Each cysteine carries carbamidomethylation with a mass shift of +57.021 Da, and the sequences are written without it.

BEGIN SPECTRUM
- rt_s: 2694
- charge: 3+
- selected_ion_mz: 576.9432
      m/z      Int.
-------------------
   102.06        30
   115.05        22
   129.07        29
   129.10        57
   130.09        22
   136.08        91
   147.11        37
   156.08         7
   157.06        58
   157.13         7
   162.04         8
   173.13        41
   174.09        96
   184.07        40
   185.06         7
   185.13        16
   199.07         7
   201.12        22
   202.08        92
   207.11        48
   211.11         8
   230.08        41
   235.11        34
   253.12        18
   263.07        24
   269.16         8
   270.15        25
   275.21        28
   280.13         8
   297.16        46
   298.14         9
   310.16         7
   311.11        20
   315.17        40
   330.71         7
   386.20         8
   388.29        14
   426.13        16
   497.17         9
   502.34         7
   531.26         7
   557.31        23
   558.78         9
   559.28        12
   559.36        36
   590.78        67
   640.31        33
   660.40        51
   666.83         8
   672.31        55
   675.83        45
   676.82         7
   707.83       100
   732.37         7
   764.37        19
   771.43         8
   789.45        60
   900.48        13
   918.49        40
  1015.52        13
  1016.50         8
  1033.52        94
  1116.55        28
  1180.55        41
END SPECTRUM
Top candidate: NSIAYM[+15.9949]DEETGNLKK
How sure: 99%
Competing matches: none close
Mods: oxidation on M6; Chemical formula: C72H117N19O28S; Intensity explained: 85%; Bond coverage: 13 of 14; Neutral mass: 1727.808 Da
Explained peaks: imm(E) at 102.06; y(1)-H2O at 129.10; y(1)-NH3 at 130.09; imm(Y) at 136.08; y(1) at 147.11; IA-CO internal at 157.13; SI-CO internal at 173.13; a(2) at 174.09; b(2)-H2O at 184.07; b(2)-NH3 at 185.06; IA internal at 185.13; SI internal at 201.12; b(2) at 202.08; AY-CO internal at 207.11; AY internal at 235.11; M[+15.9949]D internal at 263.07; y(2) at 275.21; b(3)-H2O at 297.16; b(3)-NH3 at 298.14; YM[+15.9949] internal at 311.11; b(3) at 315.17; y(6)²⁺ at 330.71; b(4) at 386.20; y(3) at 388.29; YM[+15.9949]D internal at 426.13; AYM[+15.9949]D internal at 497.17; y(4) at 502.34; b(5)-H2O at 531.26; y(10)-CH4SO²⁺ at 558.78; y(10)-CH4SO²⁺ isotope at 559.28; y(5) at 559.36; y(10)²⁺ at 590.78; y(11)-CH4SO²⁺ at 640.31; y(6) at 660.40; y(11)²⁺ at 672.31; y(12)-CH4SO²⁺ at 675.83; y(12)²⁺ at 707.83; y(13)-CH4SO²⁺ at 732.37; y(13)²⁺ at 764.37; y(7)-H2O at 771.43; y(7) at 789.45; y(8)-H2O at 900.48; y(8) at 918.49; y(9)-H2O at 1015.52; y(9)-NH3 at 1016.50; y(9) at 1033.52; y(10)-CH4SO at 1116.55; y(10) at 1180.55

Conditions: Protease used: trypsin. Instrument: Q Exactive.